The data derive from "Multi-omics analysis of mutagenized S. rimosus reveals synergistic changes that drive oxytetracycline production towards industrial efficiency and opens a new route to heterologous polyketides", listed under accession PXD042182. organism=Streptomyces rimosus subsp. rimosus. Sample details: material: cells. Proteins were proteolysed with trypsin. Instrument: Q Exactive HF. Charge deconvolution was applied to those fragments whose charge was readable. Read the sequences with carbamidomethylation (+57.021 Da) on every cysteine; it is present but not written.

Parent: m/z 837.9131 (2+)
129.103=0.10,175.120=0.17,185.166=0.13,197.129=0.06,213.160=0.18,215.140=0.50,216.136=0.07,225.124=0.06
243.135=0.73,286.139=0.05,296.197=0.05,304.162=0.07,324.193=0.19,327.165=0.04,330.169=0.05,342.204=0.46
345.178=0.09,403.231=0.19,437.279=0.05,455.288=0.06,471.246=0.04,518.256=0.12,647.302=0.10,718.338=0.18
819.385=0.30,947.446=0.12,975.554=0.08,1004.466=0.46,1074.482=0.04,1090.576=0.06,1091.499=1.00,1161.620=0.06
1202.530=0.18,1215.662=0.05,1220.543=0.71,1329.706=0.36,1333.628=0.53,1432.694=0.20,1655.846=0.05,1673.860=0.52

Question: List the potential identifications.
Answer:
1. EIVLESGQTAEDVER, very strong

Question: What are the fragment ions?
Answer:
175.120	y1
185.166	internal IV-CO
213.160	internal IV
215.140	a2
225.124	b2-H2O
243.135	b2
304.162	y2
324.193	b3-H2O
330.169	internal LES
342.204	b3
403.231	y3
437.279	b4-H2O
455.288	b4
518.256	y4
647.302	y5
718.338	y6
819.385	y7
947.446	y8
1004.466	y9
1074.482	y10-NH3
1091.499	y10
1202.530	y11-H2O
1220.543	y11
1333.628	y12
1432.694	y13

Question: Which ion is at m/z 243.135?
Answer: That peak, m/z 243.135, is b2: the first 2 residues (EI), charge 1+.

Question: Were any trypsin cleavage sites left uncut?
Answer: None present.

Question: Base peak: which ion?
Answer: m/z 1091.499 corresponds to y10, i.e. the last 10 residues (SGQTAEDVER), charge 1+.